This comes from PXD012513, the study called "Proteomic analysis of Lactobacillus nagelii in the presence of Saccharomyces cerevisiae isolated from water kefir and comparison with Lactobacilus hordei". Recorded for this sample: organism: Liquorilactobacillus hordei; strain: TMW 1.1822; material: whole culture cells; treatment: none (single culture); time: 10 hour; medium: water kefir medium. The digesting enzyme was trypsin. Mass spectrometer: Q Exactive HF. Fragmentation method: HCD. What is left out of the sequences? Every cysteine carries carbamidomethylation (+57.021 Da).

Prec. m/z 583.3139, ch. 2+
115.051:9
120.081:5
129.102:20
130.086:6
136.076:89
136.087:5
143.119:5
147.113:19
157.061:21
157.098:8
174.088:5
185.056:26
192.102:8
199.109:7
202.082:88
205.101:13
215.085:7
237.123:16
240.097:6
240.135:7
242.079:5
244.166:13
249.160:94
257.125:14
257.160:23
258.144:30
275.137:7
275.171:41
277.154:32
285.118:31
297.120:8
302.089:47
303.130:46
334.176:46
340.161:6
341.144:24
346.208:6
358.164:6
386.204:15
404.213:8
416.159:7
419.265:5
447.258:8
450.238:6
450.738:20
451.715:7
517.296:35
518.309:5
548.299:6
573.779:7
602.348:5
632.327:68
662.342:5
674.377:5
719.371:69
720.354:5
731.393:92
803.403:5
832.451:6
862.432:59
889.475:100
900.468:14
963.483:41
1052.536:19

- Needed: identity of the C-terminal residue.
  Lysine, K.

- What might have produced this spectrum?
  * IYGIGNTTAQK | 0.99

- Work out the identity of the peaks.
  y9 889.475
a2 249.160
imm Y 136.076
b7 719.371
b3 334.176
y2 275.171
b2 277.154
y2-NH3 258.144
y2-H2O 257.160
y1-H2O 129.102
y1 147.113
y10 1052.536
internal IGNT 386.204
b4 447.258
y1-NH3 130.086
y3 346.208
y8 832.451
y5 548.299
a4 419.265
y6 662.342

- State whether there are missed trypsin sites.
  Missed sites: 0.

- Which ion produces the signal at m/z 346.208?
  m/z 346.208 = y3; the last 3 residues (AQK), charge 1+.

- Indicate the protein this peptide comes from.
  Small ribosomal subunit protein uS13 (rpsM, A0A3Q8C8L9, Liquorilactobacillus hordei), residues 22 to 32.